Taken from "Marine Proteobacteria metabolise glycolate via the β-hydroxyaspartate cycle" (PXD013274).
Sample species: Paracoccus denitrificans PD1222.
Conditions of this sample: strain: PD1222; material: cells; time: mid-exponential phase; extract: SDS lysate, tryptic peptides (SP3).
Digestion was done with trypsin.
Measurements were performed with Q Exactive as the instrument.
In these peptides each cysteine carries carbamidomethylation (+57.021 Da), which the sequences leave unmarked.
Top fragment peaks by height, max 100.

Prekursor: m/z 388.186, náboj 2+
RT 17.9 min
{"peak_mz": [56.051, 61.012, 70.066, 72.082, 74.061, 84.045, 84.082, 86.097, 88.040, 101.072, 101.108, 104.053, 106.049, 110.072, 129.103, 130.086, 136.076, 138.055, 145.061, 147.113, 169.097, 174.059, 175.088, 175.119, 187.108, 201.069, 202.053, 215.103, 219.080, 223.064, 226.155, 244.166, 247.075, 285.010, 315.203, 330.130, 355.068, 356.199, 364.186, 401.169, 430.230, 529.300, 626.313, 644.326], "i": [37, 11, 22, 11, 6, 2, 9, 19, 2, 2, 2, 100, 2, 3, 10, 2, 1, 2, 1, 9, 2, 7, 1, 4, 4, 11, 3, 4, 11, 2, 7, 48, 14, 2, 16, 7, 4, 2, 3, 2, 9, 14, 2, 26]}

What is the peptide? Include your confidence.
1) MDVDAPK, probability 99%

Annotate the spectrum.
70.066: imm P; 72.082: imm V; 84.082: imm K-NH3; 88.040: imm D; 101.108: imm K; 104.053: imm M; 129.103: y1-H2O; 130.086: y1-NH3; 147.113: y1; 169.097: internal-AP; 187.108: internal-DV-CO; 215.103: internal-DV; 219.080: a2; 226.155: y2-H2O; 244.166: y2; 247.075: b2; 315.203: y3; 330.130: internal-DVD; 401.169: internal-DVDA; 430.230: y4; 529.300: y5; 626.313: y6-H2O; 644.326: y6

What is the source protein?
DNA-directed RNA polymerase subunit alpha (rpoA, A1B052), residues 95 to 101.

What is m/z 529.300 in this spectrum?
The signal at m/z 529.300 corresponds to y5, namely the last 5 residues (VDAPK), charge 1+.